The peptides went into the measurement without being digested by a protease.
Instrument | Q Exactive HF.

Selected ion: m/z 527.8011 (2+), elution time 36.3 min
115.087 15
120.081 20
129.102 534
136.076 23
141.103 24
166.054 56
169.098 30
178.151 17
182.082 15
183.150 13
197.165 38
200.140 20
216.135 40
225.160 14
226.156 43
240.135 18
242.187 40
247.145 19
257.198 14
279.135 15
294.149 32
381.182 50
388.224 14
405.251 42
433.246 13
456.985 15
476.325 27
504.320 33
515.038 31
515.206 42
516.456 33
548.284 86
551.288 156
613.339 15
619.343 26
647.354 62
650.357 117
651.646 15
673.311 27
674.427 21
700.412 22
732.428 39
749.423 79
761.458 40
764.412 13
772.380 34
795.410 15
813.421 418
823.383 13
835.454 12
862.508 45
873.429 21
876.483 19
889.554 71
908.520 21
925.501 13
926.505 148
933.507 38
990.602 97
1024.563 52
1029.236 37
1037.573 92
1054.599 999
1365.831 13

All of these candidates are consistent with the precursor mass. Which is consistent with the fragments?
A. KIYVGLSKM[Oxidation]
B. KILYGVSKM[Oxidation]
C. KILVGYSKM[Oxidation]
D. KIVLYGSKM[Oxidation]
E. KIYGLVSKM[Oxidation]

(A)
The b and y ions that match come to 13 for A, 9 for B, 9 for C, 9 for D and 11 for E.

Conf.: 0.99
Peak annotations: 166.05 [y1]; 294.15 [y2]; 381.18 [y3]; 551.29 [y5]; 650.36 [y6]; 813.42 [y7]; 926.51 [y8]; 242.19 [b2]; 405.25 [b3]; 504.32 [b4]; 674.43 [b6]; 761.46 [b7]; 889.55 [b8]; 749.42 [y7-CH4SO]; 795.41 [y7-H2O]; 862.51 [y8-CH4SO]; 225.16 [b2-NH3]; 388.22 [b3-NH3]; 476.33 [a4]; 1054.60 [precursor]; 433.25 [internal IYVG]; 136.08 [imm. Y]